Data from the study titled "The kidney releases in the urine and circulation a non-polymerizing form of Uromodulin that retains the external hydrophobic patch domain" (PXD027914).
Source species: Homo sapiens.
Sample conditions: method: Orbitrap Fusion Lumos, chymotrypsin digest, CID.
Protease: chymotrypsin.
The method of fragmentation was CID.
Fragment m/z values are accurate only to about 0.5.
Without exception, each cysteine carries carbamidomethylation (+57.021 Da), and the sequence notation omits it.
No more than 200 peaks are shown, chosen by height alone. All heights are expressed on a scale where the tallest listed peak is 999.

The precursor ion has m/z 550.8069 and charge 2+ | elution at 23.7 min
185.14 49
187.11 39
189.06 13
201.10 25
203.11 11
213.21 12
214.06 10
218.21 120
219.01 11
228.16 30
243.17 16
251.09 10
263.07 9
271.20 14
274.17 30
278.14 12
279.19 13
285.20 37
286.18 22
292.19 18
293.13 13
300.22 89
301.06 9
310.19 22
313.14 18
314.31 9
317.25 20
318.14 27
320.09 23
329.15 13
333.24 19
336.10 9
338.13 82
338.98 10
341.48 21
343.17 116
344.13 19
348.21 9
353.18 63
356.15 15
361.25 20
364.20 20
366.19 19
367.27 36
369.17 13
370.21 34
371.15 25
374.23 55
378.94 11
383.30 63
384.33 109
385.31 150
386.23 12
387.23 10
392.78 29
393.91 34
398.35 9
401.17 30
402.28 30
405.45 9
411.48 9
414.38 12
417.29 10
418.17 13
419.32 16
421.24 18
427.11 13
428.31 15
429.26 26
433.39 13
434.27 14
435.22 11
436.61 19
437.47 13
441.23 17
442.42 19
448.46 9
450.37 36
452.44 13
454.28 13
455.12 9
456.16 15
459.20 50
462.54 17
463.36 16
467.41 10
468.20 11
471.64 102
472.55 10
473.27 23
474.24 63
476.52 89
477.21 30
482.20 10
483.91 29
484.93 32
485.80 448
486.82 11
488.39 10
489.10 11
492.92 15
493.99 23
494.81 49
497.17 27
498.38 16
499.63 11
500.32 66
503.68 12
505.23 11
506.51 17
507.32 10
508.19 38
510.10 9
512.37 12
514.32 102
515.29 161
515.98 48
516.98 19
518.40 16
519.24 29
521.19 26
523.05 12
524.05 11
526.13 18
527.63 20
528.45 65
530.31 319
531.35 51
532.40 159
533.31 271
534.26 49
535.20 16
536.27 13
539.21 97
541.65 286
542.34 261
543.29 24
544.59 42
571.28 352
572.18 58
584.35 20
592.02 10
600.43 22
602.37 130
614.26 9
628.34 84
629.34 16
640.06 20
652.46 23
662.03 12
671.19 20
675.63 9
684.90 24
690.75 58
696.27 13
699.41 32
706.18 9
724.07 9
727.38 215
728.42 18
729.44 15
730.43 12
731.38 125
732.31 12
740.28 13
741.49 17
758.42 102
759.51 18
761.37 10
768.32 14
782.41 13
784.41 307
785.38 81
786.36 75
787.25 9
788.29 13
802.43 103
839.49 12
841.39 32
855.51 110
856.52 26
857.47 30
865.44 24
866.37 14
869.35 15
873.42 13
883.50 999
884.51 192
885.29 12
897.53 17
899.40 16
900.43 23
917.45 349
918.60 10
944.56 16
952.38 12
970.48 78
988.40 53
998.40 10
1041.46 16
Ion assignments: 218.21: y2, 374.23: y4, 473.27: y5, 530.31: y6, 758.42: y8, 228.16: b2, 343.17: b3, 571.28: b5, 628.34: b6, 727.38: b7, 784.41: b8, 883.50: b9, 201.10: y2-NH3, 300.22: y3-NH3, 865.44: b9-H2O, 699.41: a7, 855.51: a9 or y9-H2O, 541.65: p-H2O^2, 531.35: y6 iso1, 572.18: b5 iso1, 629.34: b6 iso1, 728.42: b7 iso1, 759.51: y8 iso1, 785.38: b8 iso1, 866.37: b9-H2O iso1, 884.51: b9 iso1
Suggested sequence: RADLDGVGVKA
Estimated confidence: 0.99
Calculated mass: 1099.5986 Da
Error: +0.6 ppm
Intensity explained: 38%
Protein: Pro-epidermal growth factor (EGF, P01133)
Protein positions: 184-194
Organism: Homo sapiens
Peptide ends: one end was not made by the enzyme
Order not fixed by the main ion series: R1-A2, L4-D5, K10-A11